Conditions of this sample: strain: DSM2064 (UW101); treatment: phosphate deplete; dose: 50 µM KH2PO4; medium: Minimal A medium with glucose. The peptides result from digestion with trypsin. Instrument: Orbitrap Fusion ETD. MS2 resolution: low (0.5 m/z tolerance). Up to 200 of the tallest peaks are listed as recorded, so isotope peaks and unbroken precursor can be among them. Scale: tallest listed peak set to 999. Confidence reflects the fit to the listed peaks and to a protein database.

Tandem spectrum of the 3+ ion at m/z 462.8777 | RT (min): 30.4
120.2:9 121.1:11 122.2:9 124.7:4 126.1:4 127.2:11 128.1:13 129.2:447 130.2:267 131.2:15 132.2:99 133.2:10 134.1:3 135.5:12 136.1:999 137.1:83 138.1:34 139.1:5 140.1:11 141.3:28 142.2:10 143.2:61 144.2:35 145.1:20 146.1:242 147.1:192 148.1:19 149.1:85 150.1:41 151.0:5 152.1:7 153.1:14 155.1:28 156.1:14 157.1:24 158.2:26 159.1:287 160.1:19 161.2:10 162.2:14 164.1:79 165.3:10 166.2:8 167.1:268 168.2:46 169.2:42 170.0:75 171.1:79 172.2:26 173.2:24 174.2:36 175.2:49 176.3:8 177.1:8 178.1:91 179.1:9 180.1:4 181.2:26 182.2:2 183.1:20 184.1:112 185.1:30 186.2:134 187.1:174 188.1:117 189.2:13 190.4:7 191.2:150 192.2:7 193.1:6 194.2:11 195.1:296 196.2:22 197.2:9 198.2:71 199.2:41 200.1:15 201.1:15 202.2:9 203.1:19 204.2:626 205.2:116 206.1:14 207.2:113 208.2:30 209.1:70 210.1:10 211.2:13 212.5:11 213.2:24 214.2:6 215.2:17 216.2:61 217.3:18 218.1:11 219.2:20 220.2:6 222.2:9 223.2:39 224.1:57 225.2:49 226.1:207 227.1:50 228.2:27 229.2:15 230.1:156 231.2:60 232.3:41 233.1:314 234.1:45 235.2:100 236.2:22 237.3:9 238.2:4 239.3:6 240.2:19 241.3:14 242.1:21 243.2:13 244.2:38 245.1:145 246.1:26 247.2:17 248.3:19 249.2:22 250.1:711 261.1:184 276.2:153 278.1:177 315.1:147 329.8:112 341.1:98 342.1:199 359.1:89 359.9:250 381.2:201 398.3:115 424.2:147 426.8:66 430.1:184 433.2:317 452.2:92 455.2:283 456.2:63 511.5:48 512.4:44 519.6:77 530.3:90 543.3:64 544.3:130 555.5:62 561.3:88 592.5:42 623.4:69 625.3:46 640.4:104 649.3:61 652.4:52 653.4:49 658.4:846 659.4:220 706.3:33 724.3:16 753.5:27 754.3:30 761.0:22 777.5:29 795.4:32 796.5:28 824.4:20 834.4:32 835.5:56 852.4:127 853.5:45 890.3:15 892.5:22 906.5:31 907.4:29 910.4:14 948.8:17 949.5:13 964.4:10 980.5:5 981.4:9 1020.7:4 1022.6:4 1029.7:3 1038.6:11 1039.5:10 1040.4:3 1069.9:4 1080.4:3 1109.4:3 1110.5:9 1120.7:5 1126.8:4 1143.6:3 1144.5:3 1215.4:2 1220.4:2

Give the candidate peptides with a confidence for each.
1) NYAWGHPQGGDGK (very strong, 99%)

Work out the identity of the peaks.
mz,ion
129.2,y_1-H2O
136.1,imm. Y
147.1,y_1
159.1,imm. W
186.2,y_2-H2O
187.1,y_2-NH3
204.2,y_2
250.1,a_2
261.1,b_2-NH3
278.1,b_2
329.8,y_7++
398.3,y_8++
426.8,y_9++
433.2,y_5
543.3,y_6-H2O
544.3,y_6-NH3
555.5,y_11++
561.3,y_6
658.4,y_7
659.4,y_7 13C
795.4,y_8
834.4,y_9-H2O
852.4,y_9
853.5,y_9 13C